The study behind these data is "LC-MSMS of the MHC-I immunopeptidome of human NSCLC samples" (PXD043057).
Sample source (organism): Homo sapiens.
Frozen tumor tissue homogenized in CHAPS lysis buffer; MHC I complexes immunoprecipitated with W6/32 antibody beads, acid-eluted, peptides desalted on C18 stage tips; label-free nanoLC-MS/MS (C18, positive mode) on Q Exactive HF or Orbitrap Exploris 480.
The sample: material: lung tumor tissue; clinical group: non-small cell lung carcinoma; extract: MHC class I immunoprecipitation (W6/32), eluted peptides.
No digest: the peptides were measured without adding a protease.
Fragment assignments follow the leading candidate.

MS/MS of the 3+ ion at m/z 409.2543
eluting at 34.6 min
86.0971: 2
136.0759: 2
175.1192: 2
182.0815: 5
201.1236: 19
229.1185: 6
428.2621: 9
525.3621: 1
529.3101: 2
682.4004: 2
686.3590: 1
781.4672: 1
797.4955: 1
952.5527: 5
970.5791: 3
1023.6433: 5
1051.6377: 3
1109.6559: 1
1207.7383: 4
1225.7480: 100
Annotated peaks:
m/z 86.10: imm. L/I
m/z 175.12: y1+
m/z 428.26: y4+
m/z 525.36: b4+
m/z 682.40: b6-NH3+
m/z 781.47: b7-NH3+
m/z 970.58: y9+
m/z 1023.64: a10+
m/z 1051.64: b10+
m/z 1109.66: y10-NH3+
m/z 1225.75: prec+
Candidates:
1) VRLRSSVPGVR	0.99
Modifications: none
Formula: C52H96N20O14
Calculated monoisotopic mass: 1224.7415 Da
Precursor error: -0.3 ppm
Bonds covered: 4 of 10
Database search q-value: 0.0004
Protein match: Vimentin (VIM, P08670)
Protein's organism: Homo sapiens
Observed mass: 1224.741 Da
Order taken from the database: V1-R2, L3-R4, S5-V7, P8-V10